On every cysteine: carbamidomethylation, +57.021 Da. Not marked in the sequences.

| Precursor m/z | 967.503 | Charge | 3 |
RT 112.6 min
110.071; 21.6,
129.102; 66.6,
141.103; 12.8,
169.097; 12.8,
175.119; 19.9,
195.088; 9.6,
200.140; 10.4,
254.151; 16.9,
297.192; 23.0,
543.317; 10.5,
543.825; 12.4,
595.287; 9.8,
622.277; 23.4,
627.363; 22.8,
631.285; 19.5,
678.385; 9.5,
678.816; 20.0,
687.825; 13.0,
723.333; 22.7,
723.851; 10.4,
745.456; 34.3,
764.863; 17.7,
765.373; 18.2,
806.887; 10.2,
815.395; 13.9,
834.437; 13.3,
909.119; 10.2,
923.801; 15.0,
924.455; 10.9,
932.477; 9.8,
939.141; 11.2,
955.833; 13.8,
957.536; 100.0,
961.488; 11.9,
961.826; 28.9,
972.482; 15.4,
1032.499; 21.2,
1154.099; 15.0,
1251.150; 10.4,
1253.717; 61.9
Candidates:
1) GTLEGHNGWVTSLATTPAKPDLLLSGSR plus a sodium ion in place of a proton (+21.982 Da), site not determined [tentative, 40%]
Precursor neutral mass: 2899.487 Da
Interpreted peaks:
110.071; 21.6 immonium H,
129.102; 66.6 unknown,
141.103; 12.8 int. PA-CO,
169.097; 12.8 int. PA,
175.119; 19.9 y1,
195.088; 9.6 int. GH,
200.140; 10.4 int. AK,
254.151; 16.9 b3-H2O,
297.192; 23.0 int. PAK,
543.317; 10.5 y10 2+,
543.825; 12.4 unknown,
595.287; 9.8 unknown,
622.277; 23.4 b12-H2O 2+,
627.363; 22.8 y12 2+,
631.285; 19.5 b12 2+,
678.385; 9.5 unknown,
678.816; 20.0 b13-H2O 2+,
687.825; 13.0 b13 2+,
723.333; 22.7 b14 2+,
723.851; 10.4 unknown,
745.456; 34.3 y7,
764.863; 17.7 b15-H2O 2+,
765.373; 18.2 unknown,
806.887; 10.2 unknown,
815.395; 13.9 b16-H2O 2+,
834.437; 13.3 unknown,
909.119; 10.2 unknown,
923.801; 15.0 unknown,
924.455; 10.9 unknown,
932.477; 9.8 unknown,
939.141; 11.2 unknown,
955.833; 13.8 unknown,
957.536; 100.0 y9,
961.488; 11.9 p-H2O 3+,
961.826; 28.9 p-NH3 3+,
972.482; 15.4 b19 2+,
1032.499; 21.2 unknown,
1154.099; 15.0 unknown,
1251.150; 10.4 unknown,
1253.717; 61.9 y12

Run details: Sample species: Saccharomycopsis capsularis. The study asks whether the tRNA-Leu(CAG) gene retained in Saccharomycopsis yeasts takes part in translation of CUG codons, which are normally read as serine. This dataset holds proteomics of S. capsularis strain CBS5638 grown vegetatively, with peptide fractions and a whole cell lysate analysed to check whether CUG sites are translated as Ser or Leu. Sample details: strain: CBS5638; material: cells; time: 3 days (vegetative growth); medium: YPD agar. The proteins were cleaved with trypsin. Fragmentation was carried out by HCD, with Q Exactive as the instrument.